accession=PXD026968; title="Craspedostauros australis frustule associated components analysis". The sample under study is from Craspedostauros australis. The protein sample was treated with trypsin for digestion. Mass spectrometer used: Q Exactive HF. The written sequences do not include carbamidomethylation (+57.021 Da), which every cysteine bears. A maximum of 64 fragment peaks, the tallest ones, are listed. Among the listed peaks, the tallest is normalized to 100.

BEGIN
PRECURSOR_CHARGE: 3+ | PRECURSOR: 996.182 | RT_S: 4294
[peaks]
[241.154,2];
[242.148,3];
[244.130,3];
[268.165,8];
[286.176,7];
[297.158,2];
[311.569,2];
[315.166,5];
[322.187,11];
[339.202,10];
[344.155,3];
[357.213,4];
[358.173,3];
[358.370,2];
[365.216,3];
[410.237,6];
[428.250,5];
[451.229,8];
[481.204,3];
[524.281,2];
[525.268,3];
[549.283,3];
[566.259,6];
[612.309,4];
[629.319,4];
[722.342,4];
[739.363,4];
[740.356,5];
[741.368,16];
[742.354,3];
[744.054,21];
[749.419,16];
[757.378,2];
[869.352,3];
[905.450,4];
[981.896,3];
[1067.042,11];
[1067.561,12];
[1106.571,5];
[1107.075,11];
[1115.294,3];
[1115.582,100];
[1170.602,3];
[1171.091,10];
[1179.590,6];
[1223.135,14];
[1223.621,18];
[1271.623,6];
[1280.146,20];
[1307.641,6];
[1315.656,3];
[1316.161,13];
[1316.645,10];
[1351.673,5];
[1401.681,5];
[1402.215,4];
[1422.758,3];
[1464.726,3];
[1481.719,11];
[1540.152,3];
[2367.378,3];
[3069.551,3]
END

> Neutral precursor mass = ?
2985.524 Da, found by subtracting 1.00728 from the m/z and multiplying the difference by 3.

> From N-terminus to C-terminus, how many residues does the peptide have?
Its length is 27 residues.

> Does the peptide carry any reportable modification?
No, none.

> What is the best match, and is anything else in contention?
- ALTAANSQPPVQLVDTPVSLFRDDEFR: near certain

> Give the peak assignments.
internal QL	242.148
internal TAA	244.130
b3-H2O	268.165
b3	286.176
y2	322.187
b4-H2O	339.202
internal AANS	344.155
b4	357.213
internal TAAN	358.173
b5-H2O	410.237
b5	428.250
y3	451.229
b6-H2O	524.281
b6-NH3	525.268
y8(2+)	549.283
y4	566.259
b7-NH3	612.309
b7	629.319
b8-H2O	739.363
b8-NH3	740.356
y12(2+)	741.368
b8	757.378
y18(2+)	1067.042
y19-H2O(2+)	1106.571
y19-NH3(2+)	1107.075
y19(2+)	1115.582
y20-H2O(2+)	1170.602
y20-NH3(2+)	1171.091
y20(2+)	1179.590
y21(2+)	1223.135
y22-NH3(2+)	1271.623
y22(2+)	1280.146
y23(2+)	1315.656
y25(2+)	1401.681
y12-NH3	1464.726
y12	1481.719

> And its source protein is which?
DUF7467 domain-containing protein (CAUS1442_LOCUS3012, A0A7R9WPN3), residues 177 to 203.